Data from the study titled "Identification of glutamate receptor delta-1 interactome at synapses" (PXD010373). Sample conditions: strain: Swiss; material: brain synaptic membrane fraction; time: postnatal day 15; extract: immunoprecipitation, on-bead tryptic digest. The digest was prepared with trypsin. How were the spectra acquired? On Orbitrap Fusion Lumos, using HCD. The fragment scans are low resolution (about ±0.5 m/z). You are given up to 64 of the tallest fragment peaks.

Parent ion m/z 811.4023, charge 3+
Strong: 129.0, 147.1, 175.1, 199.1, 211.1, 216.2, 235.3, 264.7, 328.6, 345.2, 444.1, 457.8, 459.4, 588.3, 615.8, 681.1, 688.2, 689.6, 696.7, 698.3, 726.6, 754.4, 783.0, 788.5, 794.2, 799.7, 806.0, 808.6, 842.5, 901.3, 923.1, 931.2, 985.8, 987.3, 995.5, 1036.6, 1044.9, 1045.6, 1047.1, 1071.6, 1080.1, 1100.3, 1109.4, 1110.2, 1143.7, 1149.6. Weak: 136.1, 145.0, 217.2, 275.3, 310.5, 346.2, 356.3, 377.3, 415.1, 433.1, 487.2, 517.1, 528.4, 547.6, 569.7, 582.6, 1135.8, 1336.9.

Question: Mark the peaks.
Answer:
147.1	y1
199.1	b2-NH3
216.2	b2
275.3	y2
345.2	b3
444.1	b4
582.6	y15+++
588.3	y5
615.8	b16+++
688.2	b6
696.7	b18+++ or y18+++
923.1	b16++
987.3	b17++
1044.9	y18++
1045.6	y9
1109.4	y19++
1143.7	b20++

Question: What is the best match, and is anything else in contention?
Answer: SQEVEDKTRANEQLTDELAQK - 99%

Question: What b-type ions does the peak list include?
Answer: b2, b3, b4, b6, b16, b17 and b20.

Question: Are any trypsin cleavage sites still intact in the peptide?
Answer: 2: after K7 and R9.